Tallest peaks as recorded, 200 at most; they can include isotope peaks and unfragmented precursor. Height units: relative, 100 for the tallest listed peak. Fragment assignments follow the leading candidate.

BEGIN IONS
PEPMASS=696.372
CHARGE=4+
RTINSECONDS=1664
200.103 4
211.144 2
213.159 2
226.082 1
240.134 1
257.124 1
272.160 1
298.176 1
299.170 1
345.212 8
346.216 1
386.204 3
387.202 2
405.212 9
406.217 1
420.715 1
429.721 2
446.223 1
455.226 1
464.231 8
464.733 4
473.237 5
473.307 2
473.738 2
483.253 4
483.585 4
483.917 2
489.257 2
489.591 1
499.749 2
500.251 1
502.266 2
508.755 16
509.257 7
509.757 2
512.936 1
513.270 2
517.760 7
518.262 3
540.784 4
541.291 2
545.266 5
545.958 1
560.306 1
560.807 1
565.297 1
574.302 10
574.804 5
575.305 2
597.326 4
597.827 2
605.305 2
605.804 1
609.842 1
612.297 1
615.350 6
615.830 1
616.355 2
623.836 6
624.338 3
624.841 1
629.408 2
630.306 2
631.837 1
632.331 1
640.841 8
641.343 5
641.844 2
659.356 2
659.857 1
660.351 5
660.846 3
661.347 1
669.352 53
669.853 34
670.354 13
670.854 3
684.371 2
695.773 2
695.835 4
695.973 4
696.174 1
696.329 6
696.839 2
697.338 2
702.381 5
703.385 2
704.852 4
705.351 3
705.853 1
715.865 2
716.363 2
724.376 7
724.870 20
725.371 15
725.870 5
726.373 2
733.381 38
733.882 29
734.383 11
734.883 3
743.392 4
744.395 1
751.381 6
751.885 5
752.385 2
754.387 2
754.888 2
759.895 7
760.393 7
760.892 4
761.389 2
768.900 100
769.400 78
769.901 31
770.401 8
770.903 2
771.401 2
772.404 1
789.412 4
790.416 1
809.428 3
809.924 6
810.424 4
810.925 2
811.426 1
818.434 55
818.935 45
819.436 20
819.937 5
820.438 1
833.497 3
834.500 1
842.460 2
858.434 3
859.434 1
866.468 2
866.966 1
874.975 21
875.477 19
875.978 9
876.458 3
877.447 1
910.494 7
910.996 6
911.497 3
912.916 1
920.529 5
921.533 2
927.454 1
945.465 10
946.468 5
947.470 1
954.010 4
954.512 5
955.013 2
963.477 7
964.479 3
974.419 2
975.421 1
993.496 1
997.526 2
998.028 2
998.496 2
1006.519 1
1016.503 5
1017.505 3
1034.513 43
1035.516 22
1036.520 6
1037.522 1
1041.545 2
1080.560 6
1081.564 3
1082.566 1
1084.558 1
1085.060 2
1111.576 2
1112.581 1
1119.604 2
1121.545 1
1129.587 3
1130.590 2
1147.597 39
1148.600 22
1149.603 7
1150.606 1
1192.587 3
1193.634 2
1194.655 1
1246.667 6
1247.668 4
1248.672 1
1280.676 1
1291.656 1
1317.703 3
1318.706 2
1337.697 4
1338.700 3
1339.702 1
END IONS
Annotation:
345.212: y3
473.307: y4
629.408: y5
833.497: y7
920.529: y8
1080.560: y9
540.784: y9^2
1193.634: y10
597.326: y10^2
1280.676: y11
640.841: y11^2
1337.697: y12
669.352: y12^2
733.381: y13^2
489.257: y13^3
768.900: y14^2
512.936: y14^3
818.434: y15^2
545.958: y15^3
874.975: y16^2
910.494: y17^2
954.010: y18^2
997.526: y19^2
1084.558: y21^2
405.212: b3
502.266: b4
615.350: b5
702.381: b6
789.412: b7
963.477: b9
1034.513: b10
517.760: b10^2
1147.597: b11
574.302: b11^2
1246.667: b12
623.836: b12^2
1317.703: b13
659.356: b13^2
631.837: y11-H2O^2
632.331: y11-NH3^2
660.351: y12-H2O^2
724.376: y13-H2O^2
724.870: y13-NH3^2
759.895: y14-H2O^2
809.428: y15-H2O^2
809.924: y15-NH3^2
866.468: y16-NH3^2
387.202: b3-H2O
299.170: b5-H2O^2
684.371: b6-H2O
386.204: b7-H2O^2
858.434: b8-H2O
429.721: b8-H2O^2
945.465: b9-H2O
473.237: b9-H2O^2
1016.503: b10-H2O
508.755: b10-H2O^2
1129.587: b11-H2O
565.297: b11-H2O^2
1006.519: a10
1119.604: a11
200.103: int AQ
211.144: int PL
213.159: int LV
257.124: int AQG
272.160: int SAL
298.176: int PLS
346.216: y3 iso1
406.217: b3 iso1
473.738: b9-H2O^2 iso1
489.591: y13^3 iso1
509.257: b10-H2O^2 iso1
509.757: b10-H2O^2 iso2
513.270: y14^3 iso1
518.262: b10^2 iso1
574.804: b11^2 iso1
575.305: b11^2 iso2
597.827: y10^2 iso1
616.355: b5 iso1
624.338: b12^2 iso1
624.841: b12^2 iso2
641.343: y11^2 iso1
641.844: y11^2 iso2
659.857: b13^2 iso1
669.853: y12^2 iso1
670.354: y12^2 iso2
670.854: y12^2 iso3
703.385: b6 iso1
725.371: y13-NH3^2 iso1
725.870: y13-NH3^2 iso2
726.373: y13-NH3^2 iso3
733.882: y13^2 iso1
734.383: y13^2 iso2
734.883: y13^2 iso3
760.393: y14-H2O^2 iso1
760.892: y14-H2O^2 iso2
761.389: y14-H2O^2 iso3
769.400: y14^2 iso1
769.901: y14^2 iso2
770.401: y14^2 iso3
790.416: b7 iso1
810.424: y15-NH3^2 iso1
810.925: y15-NH3^2 iso2
811.426: y15-NH3^2 iso3
818.935: y15^2 iso1
819.436: y15^2 iso2
819.937: y15^2 iso3
834.500: y7 iso1
859.434: b8-H2O iso1
866.966: y16-NH3^2 iso1
875.477: y16^2 iso1
875.978: y16^2 iso2
910.996: y17^2 iso1
911.497: y17^2 iso2
921.533: y8 iso1
946.468: b9-H2O iso1
947.470: b9-H2O iso2
954.512: y18^2 iso1
955.013: y18^2 iso2
964.479: b9 iso1
998.028: y19^2 iso1
1017.505: b10-H2O iso1
1035.516: b10 iso1
1036.520: b10 iso2
1037.522: b10 iso3
1081.564: y9 iso1
1082.566: y9 iso2
1085.060: y21^2 iso1
1130.590: b11-H2O iso1
1148.600: b11 iso1
1149.603: b11 iso2
1150.606: b11 iso3
1247.668: b12 iso1
1248.672: b12 iso2
1318.706: b13 iso1
1338.700: y12 iso1
1339.702: y12 iso2
First choice: KFEPLSSSSALVAQGSLC[Carbamidomethyl]SGFRKPTK [99%]
Formula: C122H200N34O38S
Monoisotopic mass: 2781.4483 Da
Matched intensity: 89%
Bond coverage: 20 of 25
From protein: CWF19-like protein 2 (CWF19L2, Q2TBE0)
Protein's organism: Homo sapiens
Observed mass: 2781.459 Da
Order not shown by the fragments: K1-E3, G20-F21, P24-K26

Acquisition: Sample species: Homo sapiens. Conditions of this sample: strain: HEK293T; material: cells. The proteins had been digested by trypsin. Ions fragmented via HCD.